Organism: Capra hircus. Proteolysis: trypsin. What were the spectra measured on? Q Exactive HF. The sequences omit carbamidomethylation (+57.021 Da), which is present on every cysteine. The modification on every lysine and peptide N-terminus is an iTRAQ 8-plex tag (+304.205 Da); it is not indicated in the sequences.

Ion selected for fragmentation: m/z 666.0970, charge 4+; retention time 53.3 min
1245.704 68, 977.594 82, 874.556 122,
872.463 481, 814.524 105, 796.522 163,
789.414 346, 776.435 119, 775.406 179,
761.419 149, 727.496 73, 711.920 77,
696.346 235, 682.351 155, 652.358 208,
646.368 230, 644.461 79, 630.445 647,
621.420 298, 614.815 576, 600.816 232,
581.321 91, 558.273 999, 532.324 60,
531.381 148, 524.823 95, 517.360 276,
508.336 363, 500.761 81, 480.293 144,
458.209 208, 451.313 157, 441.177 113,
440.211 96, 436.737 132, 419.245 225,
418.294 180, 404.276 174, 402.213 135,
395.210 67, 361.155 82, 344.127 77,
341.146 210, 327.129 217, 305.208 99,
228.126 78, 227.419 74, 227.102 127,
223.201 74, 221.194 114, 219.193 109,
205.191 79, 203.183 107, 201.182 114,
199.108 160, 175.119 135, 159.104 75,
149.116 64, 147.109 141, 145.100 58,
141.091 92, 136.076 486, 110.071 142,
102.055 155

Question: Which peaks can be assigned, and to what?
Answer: {"102.055": "E immonium", "110.071": "H immonium", "136.076": "Y immonium", "175.119": "y_1", "199.108": "internal PE-CO", "227.102": "internal PE", "327.129": "internal PND", "341.146": "internal PEN", "395.210": "b_4^2", "402.213": "y_3-NH3", "419.245": "y_3", "436.737": "y_7^2", "440.211": "internal PNDL", "500.761": "b_6^2", "532.324": "y_4", "558.273": "b_7^2", "581.321": "b_2", "614.815": "b_8^2", "646.368": "y_5", "652.358": "b_3", "696.346": "b_9^2", "761.419": "a_4", "775.406": "y_6", "789.414": "b_4", "872.463": "y_7"}

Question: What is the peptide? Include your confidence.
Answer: FEAHPNDLYVEGLPENIPFR (0.99)
Looks chimeric with: VLIPSYAAGSIIGK, 3+, precursor 666.41. Ions: y_1 451.313, y_2 508.336, b_2 517.360, y_3 621.420, b_3 630.445, b_4 727.496, b_6 977.594